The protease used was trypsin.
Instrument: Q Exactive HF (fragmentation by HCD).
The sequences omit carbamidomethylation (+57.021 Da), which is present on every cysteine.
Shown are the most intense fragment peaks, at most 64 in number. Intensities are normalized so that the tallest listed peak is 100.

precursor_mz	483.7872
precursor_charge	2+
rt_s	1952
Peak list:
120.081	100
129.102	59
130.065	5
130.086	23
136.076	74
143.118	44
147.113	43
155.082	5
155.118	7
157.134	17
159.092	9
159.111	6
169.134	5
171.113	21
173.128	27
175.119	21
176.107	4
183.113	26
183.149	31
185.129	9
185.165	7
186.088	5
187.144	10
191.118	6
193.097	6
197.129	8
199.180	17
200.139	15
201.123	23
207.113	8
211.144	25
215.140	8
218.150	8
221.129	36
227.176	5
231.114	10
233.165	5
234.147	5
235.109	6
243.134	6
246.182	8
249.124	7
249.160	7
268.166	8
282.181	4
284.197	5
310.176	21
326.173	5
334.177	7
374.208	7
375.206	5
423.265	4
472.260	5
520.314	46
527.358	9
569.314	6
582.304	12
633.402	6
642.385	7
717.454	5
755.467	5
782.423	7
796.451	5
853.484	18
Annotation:
  147.113 y1
  310.176 y2
  423.265 y3
  520.314 y4
  633.402 y5
  853.484 y7
  171.113 b2
  334.177 b3
  129.102 y1-H2O
  130.086 y1-NH3
  143.118 a2
  374.208 int. YLP
  136.076 Y immonium
Top candidate: IGYLPLYK
Match probability: 99%
Mods: none; Molecular formula: C49H75N9O11; Calculated monoisotopic mass: 965.5586 Da; Precursor mass error: +1.3 ppm; Explained intensity: 38%; Cleavages seen: 7 of 7; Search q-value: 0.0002; Neutral mass: 965.560 Da